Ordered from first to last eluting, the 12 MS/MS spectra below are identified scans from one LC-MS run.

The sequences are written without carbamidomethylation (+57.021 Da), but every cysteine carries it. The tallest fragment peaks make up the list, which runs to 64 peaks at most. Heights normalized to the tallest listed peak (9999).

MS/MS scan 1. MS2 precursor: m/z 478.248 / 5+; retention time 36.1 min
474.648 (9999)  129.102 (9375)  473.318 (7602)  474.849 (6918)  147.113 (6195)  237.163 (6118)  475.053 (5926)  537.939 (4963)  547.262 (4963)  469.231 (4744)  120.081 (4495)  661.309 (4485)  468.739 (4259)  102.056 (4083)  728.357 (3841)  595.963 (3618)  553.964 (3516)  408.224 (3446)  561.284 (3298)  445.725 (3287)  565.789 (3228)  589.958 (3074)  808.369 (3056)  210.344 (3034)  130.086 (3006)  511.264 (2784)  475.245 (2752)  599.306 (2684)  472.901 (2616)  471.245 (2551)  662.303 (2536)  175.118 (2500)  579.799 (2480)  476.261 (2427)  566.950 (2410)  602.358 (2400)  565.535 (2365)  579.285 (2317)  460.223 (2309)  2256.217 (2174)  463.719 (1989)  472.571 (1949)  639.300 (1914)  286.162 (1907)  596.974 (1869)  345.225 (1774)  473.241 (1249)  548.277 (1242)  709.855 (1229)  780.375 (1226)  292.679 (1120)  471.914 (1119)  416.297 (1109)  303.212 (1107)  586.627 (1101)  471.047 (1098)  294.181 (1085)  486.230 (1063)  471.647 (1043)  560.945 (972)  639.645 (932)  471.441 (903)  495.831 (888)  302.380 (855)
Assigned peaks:
mz,ion
147.113,y1 +K
303.212,y2 +R
416.297,y3 +I
473.318,y4 +G
237.163,y4++
602.358,y5 +E
709.855,y12++
511.264,y13+++ +L
553.964,y14+++ +K
596.974,y15+++ +E
486.230,b4
599.306,b5 +L
728.357,b6 +E
537.939,b13+++
566.950,b14+++ +S
595.963,b15+++ +S
129.102,y1-H2O
130.086,y1-NH3
292.679,y5-H2O++
579.799,y10-H2O++
476.261,b8-H2O++
474.648,precursor-H2O^5
474.849,precursor-NH3^5
102.056,E immonium
475.053,precursor-NH3^5 iso1
First choice: AERELEKLQNREDSSEGIRK [0.90]
Calculated mass: 2386.2201 Da
From protein: Citron Rho-interacting kinase (CIT, O14578)
Position in protein: 669-688

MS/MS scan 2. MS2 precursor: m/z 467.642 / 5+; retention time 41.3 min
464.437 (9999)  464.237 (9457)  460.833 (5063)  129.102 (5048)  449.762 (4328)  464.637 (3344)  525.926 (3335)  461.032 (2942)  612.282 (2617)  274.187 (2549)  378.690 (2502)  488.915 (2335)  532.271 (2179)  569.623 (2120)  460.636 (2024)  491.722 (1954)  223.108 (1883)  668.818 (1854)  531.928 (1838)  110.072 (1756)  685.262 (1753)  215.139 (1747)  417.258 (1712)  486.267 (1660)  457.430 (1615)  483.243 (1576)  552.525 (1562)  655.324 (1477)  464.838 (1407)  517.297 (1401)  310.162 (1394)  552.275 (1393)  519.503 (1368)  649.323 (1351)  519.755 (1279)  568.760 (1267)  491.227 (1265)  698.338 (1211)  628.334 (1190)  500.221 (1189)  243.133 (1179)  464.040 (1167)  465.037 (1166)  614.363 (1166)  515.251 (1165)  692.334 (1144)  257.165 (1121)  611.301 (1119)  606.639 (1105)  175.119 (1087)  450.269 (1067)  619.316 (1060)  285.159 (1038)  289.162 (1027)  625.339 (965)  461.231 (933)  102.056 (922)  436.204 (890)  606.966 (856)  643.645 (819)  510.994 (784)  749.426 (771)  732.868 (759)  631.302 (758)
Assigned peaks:
mz,ion
175.119,y1 +R
289.162,y2 +N
417.258,y3 +K
619.316,y5 +SD
310.162,y5++
378.690,y6++ +H
436.204,y7++ +D
568.760,y9++ +HQ
612.282,y10++ +S
668.818,y11++ +I
732.868,y12++ +K
488.915,y12+++
531.928,y13+++ +E
569.623,y14+++ +L
655.324,y16+++ +EQ
698.338,y17+++ +E
628.334,b5
491.227,y8-H2O++
491.722,y8-NH3++
483.243,b4-NH3
611.301,b5-NH3
464.040,precursor-H2O^5
464.237,precursor-NH3^5
102.056,E immonium
110.072,H immonium
464.437,precursor-NH3^5 iso1
464.637,precursor-NH3^5 iso2
464.838,precursor-NH3^5 iso3
First choice: KLEEQLEKISHQDHSDKNR [0.99]
Calculated mass: 2333.1724 Da
From protein: Citron Rho-interacting kinase (CIT, O14578)
Position in protein: 832-850

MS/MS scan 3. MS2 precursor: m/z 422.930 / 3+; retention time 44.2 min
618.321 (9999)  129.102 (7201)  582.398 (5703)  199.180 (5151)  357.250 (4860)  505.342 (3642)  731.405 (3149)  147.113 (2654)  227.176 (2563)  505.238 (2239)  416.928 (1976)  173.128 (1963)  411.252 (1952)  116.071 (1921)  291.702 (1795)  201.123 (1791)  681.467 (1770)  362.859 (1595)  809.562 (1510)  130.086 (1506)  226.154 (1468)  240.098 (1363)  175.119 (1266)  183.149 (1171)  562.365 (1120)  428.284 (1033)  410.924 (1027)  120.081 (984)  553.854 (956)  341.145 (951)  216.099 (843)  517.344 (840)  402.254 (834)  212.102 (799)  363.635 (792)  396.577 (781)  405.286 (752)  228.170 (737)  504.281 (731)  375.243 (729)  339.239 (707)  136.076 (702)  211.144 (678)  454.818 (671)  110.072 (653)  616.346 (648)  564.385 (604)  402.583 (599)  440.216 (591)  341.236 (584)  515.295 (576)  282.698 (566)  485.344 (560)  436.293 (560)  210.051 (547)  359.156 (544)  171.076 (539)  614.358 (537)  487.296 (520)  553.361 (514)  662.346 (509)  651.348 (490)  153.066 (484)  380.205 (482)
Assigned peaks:
mz,ion
147.113,y1 +K
357.250,y3 +PI
485.344,y4 +K
582.398,y5 +P
291.702,y5++
681.467,y6 +V
341.236,y6++
809.562,y7 +K
405.286,y7++
454.818,y8++ +V
505.342,y9++ +T
562.365,y10++ +N
375.243,y10+++
359.156,b3 +[Acetyl]-TNT
129.102,y1-H2O
130.086,y1-NH3
339.239,y3-H2O
553.361,y10-H2O++
553.854,y10-NH3++
240.098,b2-H2O
341.145,b3-H2O
440.216,b4-H2O
116.071,a1
416.928,precursor-H2O+++
428.284,internal TVKV
436.293,internal PKPI
First choice: [Acetyl]-TNTVKVPKPIK [0.99]
Calculated mass: 1265.7707 Da
From protein: Ketosamine-3-kinase (FN3KRP, Q9HA64)
Position in protein: 65-75

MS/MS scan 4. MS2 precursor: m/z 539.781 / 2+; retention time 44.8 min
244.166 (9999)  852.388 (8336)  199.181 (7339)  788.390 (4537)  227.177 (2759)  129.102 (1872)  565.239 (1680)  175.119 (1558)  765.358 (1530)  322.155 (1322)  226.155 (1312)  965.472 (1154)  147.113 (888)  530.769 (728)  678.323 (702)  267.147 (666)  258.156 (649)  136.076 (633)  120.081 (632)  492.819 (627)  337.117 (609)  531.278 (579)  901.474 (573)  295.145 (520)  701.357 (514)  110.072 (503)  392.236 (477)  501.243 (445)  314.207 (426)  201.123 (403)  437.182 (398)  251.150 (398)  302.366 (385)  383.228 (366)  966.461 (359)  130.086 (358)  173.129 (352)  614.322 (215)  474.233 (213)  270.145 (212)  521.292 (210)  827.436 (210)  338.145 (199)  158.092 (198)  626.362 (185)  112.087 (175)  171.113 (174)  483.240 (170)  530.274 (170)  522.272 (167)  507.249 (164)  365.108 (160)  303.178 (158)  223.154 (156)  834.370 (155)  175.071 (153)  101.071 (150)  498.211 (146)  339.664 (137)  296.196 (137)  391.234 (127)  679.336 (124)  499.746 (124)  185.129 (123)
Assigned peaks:
mz,ion
175.119,y1 +R
322.155,y2 +M[Oxidation]
437.182,y3 +D
565.239,y4 +Q
678.323,y5 +I
339.664,y5++
765.358,y6 +S
852.388,y7 +S
965.472,y8 +L
483.240,y8++
227.177,b2 +IL
314.207,b3 +S
158.092,y1-NH3
258.156,y2-CH4SO
501.243,y4-CH4SO
614.322,y5-CH4SO
701.357,y6-CH4SO
788.390,y7-CH4SO
834.370,y7-H2O
901.474,y8-CH4SO
474.233,y8-H2O++
296.196,b3-H2O
383.228,b4-H2O
199.181,a2
173.129,internal LS-CO
175.071,internal SS
201.123,internal LS
101.071,Q immonium
112.087,R-NH3 immonium
First choice: ILSSIQDM[Oxidation]R [0.99]
Calculated mass: 1077.5488 Da
From protein: Ephrin type-B receptor 3 (EPHB3, P54753)
Position in protein: 979-987

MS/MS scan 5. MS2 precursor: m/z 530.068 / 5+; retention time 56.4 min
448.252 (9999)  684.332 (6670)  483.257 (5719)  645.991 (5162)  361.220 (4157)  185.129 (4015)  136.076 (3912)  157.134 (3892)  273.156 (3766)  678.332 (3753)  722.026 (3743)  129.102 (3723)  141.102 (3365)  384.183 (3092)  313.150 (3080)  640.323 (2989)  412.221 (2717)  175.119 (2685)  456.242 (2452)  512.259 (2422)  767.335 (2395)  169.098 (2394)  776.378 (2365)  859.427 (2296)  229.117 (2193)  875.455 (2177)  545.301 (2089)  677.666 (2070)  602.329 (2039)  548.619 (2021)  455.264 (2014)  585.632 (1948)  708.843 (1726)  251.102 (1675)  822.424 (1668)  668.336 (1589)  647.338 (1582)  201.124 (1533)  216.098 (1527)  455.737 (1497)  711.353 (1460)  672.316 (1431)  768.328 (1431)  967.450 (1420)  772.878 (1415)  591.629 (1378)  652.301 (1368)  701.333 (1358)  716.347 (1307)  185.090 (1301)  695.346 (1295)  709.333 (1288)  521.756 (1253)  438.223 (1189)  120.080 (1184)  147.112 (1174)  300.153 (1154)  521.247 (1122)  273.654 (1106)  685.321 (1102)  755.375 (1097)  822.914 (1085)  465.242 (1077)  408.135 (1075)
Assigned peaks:
mz,ion
175.119,y1 +R
361.220,y3 +SV
448.252,y4 +S
545.301,y5 +P
273.156,y5++
602.329,y6 +G
859.427,y9 +GAE
708.843,y13++
822.424,y15++ +VK
548.619,y15+++
591.629,y16+++ +E
645.991,y17+++ +Y
684.332,y18+++ +D
722.026,y19+++ +L
169.098,b2 +AP
313.150,b4 +SG
384.183,b5 +A
483.257,b6 +V
711.353,b8 +LD
701.333,b20+++
465.242,b6-H2O
141.102,a2
185.090,internal PS
201.124,internal LD-CO
216.098,internal SGA
229.117,internal LD
412.221,internal PSGAV
136.076,Y immonium
First choice: APSGAVLDYEVKYHEKGAEGPSSVR [0.99]
Calculated mass: 2645.3085 Da
From protein: Ephrin type-B receptor 4 (EPHB4, P54760)
Position in protein: 459-483

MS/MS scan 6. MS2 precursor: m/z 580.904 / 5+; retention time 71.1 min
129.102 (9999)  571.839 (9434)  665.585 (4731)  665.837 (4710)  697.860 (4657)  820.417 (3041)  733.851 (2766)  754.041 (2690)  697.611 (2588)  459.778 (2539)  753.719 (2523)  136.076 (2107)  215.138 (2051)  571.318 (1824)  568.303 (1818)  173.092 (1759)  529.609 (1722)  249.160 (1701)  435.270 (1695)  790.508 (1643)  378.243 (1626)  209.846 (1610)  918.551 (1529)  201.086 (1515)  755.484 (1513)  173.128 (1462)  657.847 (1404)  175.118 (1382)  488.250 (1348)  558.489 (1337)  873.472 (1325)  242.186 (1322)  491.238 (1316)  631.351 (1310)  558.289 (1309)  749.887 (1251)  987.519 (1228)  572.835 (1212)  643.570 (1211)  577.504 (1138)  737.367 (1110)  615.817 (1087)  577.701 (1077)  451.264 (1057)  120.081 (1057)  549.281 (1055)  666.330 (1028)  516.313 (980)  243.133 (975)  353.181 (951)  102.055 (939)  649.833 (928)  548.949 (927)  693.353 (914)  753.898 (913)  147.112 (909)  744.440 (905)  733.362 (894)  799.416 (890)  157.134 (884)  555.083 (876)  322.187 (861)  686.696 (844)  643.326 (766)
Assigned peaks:
mz,ion
175.118,y1 +R
491.238,y4 +MNA
733.362,y6 +LE
737.367,y12++
529.609,y13+++ +L
820.417,y21+++
558.289,y24^5 +KAE
242.186,b2 +LK
657.847,b12++
577.504,precursor-NH3^5
102.055,E immonium
558.489,y24^5 iso1
577.701,precursor-NH3^5 iso1
First choice: LKAESLSDKLNDLEKKHAM[Oxidation]LEMNAR [0.90]
Calculated mass: 2899.4896 Da
From protein: Citron Rho-interacting kinase (CIT, O14578)
Position in protein: 1112-1136

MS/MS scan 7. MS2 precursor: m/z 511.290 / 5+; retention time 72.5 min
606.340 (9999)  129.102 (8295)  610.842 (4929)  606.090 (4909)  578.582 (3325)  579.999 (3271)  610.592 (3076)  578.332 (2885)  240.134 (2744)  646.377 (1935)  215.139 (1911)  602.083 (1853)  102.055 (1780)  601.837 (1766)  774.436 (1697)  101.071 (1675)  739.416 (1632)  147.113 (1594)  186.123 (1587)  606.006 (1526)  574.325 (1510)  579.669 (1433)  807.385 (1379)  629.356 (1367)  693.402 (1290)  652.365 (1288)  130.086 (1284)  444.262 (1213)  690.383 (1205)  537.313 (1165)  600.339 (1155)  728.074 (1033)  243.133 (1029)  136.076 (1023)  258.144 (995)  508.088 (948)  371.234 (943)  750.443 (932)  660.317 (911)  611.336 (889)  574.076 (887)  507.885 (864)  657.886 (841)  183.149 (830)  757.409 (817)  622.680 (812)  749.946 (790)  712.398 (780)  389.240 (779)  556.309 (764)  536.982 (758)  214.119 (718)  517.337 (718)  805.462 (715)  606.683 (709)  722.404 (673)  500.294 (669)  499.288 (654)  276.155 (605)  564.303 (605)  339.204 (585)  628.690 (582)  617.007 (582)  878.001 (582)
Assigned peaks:
mz,ion
147.113,y1 +K
276.155,y2 +E
389.240,y3 +L
517.337,y4 +K
646.377,y5 +E
774.436,y6 +Q
444.262,y7++ +L
629.356,y10++ +IQE
693.402,y11++ +K
749.946,y12++ +L
500.294,y12+++
878.001,y14++ +QQ
628.690,y15+++ +E
652.365,y16+++ +A
690.383,y17+++ +N
728.074,y18+++ +I
243.133,b2 +LE
129.102,y1-H2O
130.086,y1-NH3
258.144,y2-H2O
757.409,y6-NH3
564.303,y9-NH3++
805.462,y13-NH3++
215.139,a2
507.885,precursor-NH3^5
499.288,internal KIQE
101.071,Q immonium
102.055,E immonium
508.088,precursor-NH3^5 iso1
750.443,y12++ iso1
First choice: LEKINAEQQLKIQELQEKLEK [0.99]
Calculated mass: 2551.4221 Da
From protein: Citron Rho-interacting kinase (CIT, O14578)
Position in protein: 627-647

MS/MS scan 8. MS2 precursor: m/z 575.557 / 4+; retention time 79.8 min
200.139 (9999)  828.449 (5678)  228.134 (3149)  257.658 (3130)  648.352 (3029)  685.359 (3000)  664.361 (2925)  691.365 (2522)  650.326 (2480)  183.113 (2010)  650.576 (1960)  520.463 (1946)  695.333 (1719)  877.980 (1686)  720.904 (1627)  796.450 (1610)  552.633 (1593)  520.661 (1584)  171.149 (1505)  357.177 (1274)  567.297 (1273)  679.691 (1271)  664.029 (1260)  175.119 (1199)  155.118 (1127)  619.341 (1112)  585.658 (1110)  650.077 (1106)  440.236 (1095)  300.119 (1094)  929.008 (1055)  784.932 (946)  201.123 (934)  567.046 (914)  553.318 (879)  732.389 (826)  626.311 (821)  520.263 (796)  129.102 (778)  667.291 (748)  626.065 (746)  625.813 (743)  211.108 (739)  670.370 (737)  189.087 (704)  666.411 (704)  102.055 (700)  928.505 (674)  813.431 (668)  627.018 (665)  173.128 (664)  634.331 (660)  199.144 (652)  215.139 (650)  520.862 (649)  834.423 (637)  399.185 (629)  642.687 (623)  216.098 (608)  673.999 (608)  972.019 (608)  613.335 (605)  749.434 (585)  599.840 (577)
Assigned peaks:
mz,ion
175.119,y1 +R
440.236,y3 +QH
553.318,y4 +L
666.411,y5 +L
599.840,y9++
664.361,y10++ +E
720.904,y11++ +I
784.932,y12++ +Q
828.449,y13++ +S
552.633,y13+++
877.980,y14++ +V
585.658,y14+++
928.505,y15++ +T
619.341,y15+++
972.019,y16++ +S
648.352,y16+++
691.365,y17+++ +E
228.134,b2 +NL
357.177,b3 +E
796.450,y13-CH4SO++
211.108,b2-NH3
626.311,b6-H2O
200.139,a2
173.128,internal TV-CO
183.113,internal TV-H2O
189.087,internal ST
201.123,internal TV
216.098,internal SQ
102.055,E immonium
929.008,y15++ iso1
First choice: NLESTVSQIEKEKM[Oxidation]LLQHR [0.99]
Calculated mass: 2298.2002 Da
From protein: Rho-associated protein kinase 1 (ROCK1, Q13464)
Position in protein: 476-494

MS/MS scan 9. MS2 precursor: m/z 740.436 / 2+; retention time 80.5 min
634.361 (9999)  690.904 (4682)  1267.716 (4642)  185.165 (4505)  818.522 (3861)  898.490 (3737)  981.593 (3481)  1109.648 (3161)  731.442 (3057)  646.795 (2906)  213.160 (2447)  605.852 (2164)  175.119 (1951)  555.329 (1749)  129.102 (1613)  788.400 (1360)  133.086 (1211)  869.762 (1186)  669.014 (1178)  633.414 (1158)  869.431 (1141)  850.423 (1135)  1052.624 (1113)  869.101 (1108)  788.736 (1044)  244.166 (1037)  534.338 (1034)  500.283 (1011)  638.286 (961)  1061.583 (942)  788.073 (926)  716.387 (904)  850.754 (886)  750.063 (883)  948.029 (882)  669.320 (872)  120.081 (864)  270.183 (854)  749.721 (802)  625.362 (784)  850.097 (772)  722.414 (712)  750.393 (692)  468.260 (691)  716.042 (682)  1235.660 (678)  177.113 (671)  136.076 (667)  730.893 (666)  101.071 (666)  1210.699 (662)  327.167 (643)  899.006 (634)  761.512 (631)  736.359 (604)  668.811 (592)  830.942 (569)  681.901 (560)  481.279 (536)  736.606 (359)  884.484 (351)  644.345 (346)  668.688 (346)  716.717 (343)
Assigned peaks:
mz,ion
175.119,y1 +R
534.338,y4 +FLV
633.414,y5 +V
761.512,y6 +K
818.522,y7 +G
981.593,y8 +Y
1052.624,y9 +A
1109.648,y10 +G
555.329,y10++
1210.699,y11 +T
605.852,y11++
1267.716,y12 +G
634.361,y12++
690.904,y13++ +L
213.160,b2 +VL
270.183,b3 +G
625.362,y12-H2O++
681.901,y13-H2O++
481.279,b6-H2O
644.345,b7-H2O
185.165,a2
731.442,precursor-H2O++
120.081,F immonium
136.076,Y immonium
First choice: VLGTGAYGKVFLVR [0.99]
Calculated mass: 1478.8609 Da

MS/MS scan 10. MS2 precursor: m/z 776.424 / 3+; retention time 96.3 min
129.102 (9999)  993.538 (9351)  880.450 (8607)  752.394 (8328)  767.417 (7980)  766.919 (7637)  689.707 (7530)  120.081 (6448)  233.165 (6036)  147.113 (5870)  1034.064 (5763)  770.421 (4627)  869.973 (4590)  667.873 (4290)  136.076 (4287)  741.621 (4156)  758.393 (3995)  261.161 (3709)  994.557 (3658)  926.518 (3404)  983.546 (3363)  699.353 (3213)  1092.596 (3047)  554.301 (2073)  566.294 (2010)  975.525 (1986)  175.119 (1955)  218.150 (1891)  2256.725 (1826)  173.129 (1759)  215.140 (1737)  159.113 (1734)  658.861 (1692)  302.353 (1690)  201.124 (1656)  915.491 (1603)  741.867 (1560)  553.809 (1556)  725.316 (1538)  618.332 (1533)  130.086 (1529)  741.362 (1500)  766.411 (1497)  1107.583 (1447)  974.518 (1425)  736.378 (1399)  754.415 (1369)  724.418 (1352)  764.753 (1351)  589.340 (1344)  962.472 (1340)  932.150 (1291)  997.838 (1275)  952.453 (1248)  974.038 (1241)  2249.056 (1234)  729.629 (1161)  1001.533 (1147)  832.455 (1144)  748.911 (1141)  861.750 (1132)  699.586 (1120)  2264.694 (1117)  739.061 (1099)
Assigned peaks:
mz,ion
147.113,y1 +K
218.150,y2 +A
566.294,y5 +ANY
752.394,y7 +SV
880.450,y8 +Q
993.538,y9 +I
1092.596,y10 +V
869.973,y16++
926.518,y17++ +L
983.546,y18++ +N
1034.064,y19++ +T
689.707,y19+++
261.161,b2 +LF
589.340,b5 +TNL
832.455,b7 +KD
1107.583,b10 +TSS
618.332,b11++ +K
667.873,b12++ +V
724.418,b13++ +I
974.038,b18++
129.102,y1-H2O
130.086,y1-NH3
201.124,y2-NH3
975.525,y9-H2O
974.518,y18-H2O++
915.491,b8-H2O
658.861,b12-H2O++
233.165,a2
770.421,precursor-H2O+++
120.081,F immonium
136.076,Y immonium
First choice: LFTNLKDTSSKVIQSVANYAK [0.99]
Calculated mass: 2326.2533 Da
From protein: Cyclin-G-associated kinase (GAK, O14976)
Position in protein: 385-405

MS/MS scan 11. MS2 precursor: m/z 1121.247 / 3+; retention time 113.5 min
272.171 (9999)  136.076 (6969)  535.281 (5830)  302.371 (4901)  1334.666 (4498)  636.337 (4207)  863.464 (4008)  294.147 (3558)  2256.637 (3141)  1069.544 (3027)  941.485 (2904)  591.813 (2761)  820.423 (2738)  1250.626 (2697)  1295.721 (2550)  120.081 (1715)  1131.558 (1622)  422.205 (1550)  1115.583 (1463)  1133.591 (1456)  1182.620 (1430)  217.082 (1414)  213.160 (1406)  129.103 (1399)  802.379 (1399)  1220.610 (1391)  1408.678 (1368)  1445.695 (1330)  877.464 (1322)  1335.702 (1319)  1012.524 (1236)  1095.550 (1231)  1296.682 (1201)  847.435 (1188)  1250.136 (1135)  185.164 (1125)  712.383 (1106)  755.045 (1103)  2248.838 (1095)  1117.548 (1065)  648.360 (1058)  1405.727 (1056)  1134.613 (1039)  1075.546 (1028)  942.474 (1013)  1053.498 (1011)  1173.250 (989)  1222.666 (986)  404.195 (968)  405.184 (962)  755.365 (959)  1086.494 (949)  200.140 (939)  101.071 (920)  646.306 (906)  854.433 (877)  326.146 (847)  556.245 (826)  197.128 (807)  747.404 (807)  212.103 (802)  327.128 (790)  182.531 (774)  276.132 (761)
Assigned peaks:
mz,ion
294.147,y2 +M[Oxidation]K
422.205,y3 +Q
535.281,y4 +L
636.337,y5 +T
863.464,y7 +NL
1133.591,y10 +GNV
1220.610,y11 +S
1334.666,y12 +N
941.485,b9
1069.544,b10 +Q
1182.620,b11 +L
591.813,b11++
1295.721,b12 +L
648.360,b12++
712.383,b13++ +Q
820.423,b15++ +SE
1250.136,b23++
129.103,y1-H2O
404.195,y3-H2O
405.184,y3-NH3
1445.695,y13-NH3
556.245,b5-NH3
1405.727,b13-H2O
1115.583,precursor-NH3+++
217.082,internal SE
276.132,internal FQ
101.071,Q immonium
120.081,F immonium
First choice: NSSQRPSAIQLLQSELFQNSGNVNLTLQM[Oxidation]K [0.90]
Calculated mass: 3360.7096 Da
From protein: Eukaryotic translation initiation factor 2-alpha kinase 1 (EIF2AK1, Q9BQI3)
Position in protein: 567-596

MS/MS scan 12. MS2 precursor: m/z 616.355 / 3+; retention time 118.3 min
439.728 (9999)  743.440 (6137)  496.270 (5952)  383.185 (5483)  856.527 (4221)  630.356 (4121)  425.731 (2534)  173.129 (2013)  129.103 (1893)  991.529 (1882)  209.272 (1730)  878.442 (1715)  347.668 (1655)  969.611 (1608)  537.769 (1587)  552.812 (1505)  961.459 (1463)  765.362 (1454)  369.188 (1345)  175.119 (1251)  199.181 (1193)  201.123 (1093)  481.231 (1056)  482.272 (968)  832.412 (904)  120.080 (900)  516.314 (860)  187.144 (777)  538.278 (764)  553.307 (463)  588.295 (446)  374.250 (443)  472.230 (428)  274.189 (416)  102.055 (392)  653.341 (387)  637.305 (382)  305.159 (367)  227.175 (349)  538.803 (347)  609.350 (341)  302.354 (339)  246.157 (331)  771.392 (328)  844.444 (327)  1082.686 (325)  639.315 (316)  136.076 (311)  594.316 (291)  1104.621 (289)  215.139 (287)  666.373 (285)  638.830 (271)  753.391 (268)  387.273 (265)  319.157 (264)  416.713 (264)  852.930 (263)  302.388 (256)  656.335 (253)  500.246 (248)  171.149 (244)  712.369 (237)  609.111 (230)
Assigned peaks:
mz,ion
175.119,y1 +R
274.189,y2 +V
387.273,y3 +L
516.314,y4 +E
630.356,y5 +N
743.440,y6 +L
856.527,y7 +I
969.611,y8 +L
1082.686,y9 +L
500.246,b4
637.305,b5 +H
319.157,b5++
347.668,b6++ +G
765.362,b7 +A
383.185,b7++
878.442,b8 +L
439.728,b8++
991.529,b9 +L
496.270,b9++
1104.621,b10 +I
552.812,b10++
609.350,b11++ +L
666.373,b12++ +N
199.181,internal LL-CO
227.175,internal LL
102.055,E immonium
First choice: DDRIHGALLILNELVR [0.99]
Calculated mass: 1846.0425 Da
From protein: Serine/threonine-protein kinase mTOR (MTOR, P42345)
Position in protein: 258-273

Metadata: Sample from Homo sapiens. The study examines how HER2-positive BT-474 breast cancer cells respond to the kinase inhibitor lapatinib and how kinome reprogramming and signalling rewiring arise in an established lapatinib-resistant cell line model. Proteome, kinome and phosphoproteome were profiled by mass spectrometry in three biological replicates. Recorded for this sample: material: cultured breast cancer cells. The digest was prepared with trypsin. Precursor fragmentation: HCD.